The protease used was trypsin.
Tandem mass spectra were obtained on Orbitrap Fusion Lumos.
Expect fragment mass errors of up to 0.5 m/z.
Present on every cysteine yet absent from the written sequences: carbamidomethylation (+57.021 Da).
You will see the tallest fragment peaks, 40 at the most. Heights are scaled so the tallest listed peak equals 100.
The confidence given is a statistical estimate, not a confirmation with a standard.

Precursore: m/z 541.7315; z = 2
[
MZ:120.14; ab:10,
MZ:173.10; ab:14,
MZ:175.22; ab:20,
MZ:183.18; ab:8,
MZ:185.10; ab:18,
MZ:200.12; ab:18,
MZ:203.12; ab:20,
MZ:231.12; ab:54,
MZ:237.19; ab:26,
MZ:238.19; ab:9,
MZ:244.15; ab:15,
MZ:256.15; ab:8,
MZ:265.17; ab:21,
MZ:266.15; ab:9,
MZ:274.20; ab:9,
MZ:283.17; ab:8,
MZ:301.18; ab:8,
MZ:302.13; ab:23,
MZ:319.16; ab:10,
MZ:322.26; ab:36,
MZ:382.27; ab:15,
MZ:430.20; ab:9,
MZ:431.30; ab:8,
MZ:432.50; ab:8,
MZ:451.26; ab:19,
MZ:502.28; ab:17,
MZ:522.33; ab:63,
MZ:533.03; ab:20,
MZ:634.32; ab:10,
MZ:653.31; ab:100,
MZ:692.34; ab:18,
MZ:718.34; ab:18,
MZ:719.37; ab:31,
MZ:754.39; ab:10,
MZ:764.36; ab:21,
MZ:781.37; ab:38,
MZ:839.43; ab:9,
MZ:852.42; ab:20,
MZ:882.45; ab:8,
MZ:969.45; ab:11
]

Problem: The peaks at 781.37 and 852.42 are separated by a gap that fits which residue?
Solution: Gap: 71.05 | Match: alanine (A) | Residue mass: 71.04

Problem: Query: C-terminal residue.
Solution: That is arginine (R).

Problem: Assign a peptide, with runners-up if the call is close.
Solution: DDAQMAEFR [0.99]

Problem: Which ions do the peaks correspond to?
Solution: 175.22 y1; 322.26 y2; 451.26 y3; 522.33 y4; 653.31 y5; 781.37 y6; 852.42 y7; 231.12 b2; 302.13 b3; 430.20 b4; 764.36 y6-NH3; 203.12 a2; 274.20 a3; 533.03 prec-H2O²⁺; 120.14 imm F

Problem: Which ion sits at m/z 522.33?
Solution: m/z 522.33 is labelled y4, which refers to the last 4 residues (AEFR), charge 1+.